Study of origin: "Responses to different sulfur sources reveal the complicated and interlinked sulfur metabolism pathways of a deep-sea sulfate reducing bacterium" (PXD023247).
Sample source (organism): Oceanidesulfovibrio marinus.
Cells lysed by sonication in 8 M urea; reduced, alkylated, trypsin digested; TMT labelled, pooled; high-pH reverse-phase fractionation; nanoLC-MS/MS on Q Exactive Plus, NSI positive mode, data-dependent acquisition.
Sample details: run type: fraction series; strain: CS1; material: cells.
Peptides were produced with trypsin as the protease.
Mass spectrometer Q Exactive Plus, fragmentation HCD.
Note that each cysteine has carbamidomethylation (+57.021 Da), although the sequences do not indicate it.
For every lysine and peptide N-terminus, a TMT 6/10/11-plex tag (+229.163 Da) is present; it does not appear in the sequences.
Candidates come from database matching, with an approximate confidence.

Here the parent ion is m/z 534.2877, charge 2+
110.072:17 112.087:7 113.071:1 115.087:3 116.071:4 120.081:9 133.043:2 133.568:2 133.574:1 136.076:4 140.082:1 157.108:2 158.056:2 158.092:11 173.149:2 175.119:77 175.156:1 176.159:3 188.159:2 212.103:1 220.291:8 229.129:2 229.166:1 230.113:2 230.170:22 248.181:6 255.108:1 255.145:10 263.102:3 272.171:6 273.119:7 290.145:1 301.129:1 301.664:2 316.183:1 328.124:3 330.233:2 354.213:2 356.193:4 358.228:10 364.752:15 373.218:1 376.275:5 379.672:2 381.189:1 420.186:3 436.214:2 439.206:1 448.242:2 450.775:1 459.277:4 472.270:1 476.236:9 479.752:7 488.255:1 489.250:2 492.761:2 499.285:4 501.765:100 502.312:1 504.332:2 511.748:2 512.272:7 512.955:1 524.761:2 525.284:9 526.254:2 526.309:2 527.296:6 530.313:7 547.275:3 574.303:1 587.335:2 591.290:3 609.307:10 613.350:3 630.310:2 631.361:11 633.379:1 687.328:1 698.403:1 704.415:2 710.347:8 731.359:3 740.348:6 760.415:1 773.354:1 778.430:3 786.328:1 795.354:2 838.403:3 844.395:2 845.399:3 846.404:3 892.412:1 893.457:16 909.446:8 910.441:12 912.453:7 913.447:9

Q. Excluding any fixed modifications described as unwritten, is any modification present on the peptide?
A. None to report.

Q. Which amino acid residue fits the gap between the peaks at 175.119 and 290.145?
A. The step is 115.026; aspartate (D) has residue mass 115.027 and matches it.

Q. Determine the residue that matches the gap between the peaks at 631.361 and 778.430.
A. Here the gap is 147.069, a match for phenylalanine (F) with its residue mass of 147.068.

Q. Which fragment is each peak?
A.
175.119	y1 +R
290.145	y2 +D
710.347	y6
358.228	b1 +Q
459.277	b2 +T
530.313	b3 +A
631.361	b4 +T
778.430	b5 +F
893.457	b6 +D
157.108	y1-H2O
158.092	y1-NH3
273.119	y2-NH3
420.186	y3-NH3
591.290	y5-H2O
613.350	b4-H2O
760.415	b5-H2O
330.233	a1
525.284	precursor-H2O++
112.087	Imm-R-NH3
120.081	Imm-F
230.170	whole tag

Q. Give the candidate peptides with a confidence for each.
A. QTATFDR
Assignment confidence: confident

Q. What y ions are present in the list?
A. y1, y2 and y6.

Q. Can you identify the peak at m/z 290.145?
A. The peak at m/z 290.145 is assigned to y2, which represents the last 2 residues (DR), charge 1+.

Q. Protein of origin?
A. Sigma-54-dependent Fis family transcriptional regulator (DQK91_19385, A0A6P1ZC68), residues 132 to 138.

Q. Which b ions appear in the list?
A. b1, b2, b3, b4, b5 and b6.